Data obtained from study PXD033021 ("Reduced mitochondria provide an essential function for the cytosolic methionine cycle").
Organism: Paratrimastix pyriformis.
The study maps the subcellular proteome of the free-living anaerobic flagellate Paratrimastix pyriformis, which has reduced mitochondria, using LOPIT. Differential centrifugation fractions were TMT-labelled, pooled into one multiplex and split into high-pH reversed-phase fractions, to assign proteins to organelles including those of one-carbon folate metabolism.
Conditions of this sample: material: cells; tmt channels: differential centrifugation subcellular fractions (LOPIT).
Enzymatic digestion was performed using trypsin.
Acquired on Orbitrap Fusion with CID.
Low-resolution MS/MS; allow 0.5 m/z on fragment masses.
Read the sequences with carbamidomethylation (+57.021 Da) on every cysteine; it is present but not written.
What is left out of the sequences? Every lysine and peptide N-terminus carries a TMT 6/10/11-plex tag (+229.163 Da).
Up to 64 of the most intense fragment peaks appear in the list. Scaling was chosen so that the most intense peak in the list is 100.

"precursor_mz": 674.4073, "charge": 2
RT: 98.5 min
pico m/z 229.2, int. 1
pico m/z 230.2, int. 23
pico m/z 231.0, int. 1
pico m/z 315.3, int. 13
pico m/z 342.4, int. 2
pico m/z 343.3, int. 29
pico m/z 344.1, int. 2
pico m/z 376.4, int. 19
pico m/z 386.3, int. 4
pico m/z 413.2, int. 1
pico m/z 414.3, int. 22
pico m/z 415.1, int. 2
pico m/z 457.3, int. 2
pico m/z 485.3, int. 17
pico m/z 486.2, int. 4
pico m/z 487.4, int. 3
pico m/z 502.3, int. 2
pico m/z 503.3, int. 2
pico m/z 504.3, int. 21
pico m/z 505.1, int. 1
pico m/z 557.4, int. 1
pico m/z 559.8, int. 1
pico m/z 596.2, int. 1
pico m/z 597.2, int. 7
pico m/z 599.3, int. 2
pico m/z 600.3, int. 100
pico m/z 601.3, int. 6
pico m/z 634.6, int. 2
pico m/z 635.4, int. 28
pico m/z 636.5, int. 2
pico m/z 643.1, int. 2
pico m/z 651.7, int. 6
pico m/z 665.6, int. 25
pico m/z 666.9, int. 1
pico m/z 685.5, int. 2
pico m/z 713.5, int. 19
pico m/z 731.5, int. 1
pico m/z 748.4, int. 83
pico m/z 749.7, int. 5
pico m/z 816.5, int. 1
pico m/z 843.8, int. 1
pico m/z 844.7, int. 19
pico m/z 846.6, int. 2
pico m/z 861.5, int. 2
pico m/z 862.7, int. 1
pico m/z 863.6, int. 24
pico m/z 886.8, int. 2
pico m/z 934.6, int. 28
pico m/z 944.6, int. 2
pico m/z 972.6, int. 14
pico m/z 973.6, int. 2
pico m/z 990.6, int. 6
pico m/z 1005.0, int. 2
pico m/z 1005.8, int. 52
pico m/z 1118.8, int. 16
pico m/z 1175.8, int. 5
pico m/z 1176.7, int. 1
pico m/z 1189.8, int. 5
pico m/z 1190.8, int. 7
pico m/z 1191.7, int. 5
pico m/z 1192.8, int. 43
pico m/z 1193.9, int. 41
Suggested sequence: LAADIMQK - 99%
Modifications: only the fixed ones
Elemental formula: C54[13C]8H108N12[15N]2O16S
Precursor mass error: +0.2 ppm
Bond coverage: 7 of 7
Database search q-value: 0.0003
From protein: Eukaryotic translation initiation factor 3 subunit E (PAPYR_4895, A0ABQ8UM88)
Location: 203-210
Ion assignments: 315.3 (a1) | 343.3 (b1) | 376.4 (y1) | 386.3 (a2) | 414.3 (b2) | 457.3 (a3) | 485.3 (b3) | 486.2 (b3+i) | 503.3 (y7²⁺) | 504.3 (y2) | 505.1 (y2+i) | 600.3 (b4) | 601.3 (b4+i) | 635.4 (y3) | 636.5 (y3+i) | 665.6 (precursor-H2O²⁺) | 713.5 (b5) | 748.4 (y4) | 844.7 (b6) | 863.6 (y5) | 934.6 (y6) | 944.6 (a7) | 972.6 (b7) | 973.6 (b7+i) | 1005.8 (y7)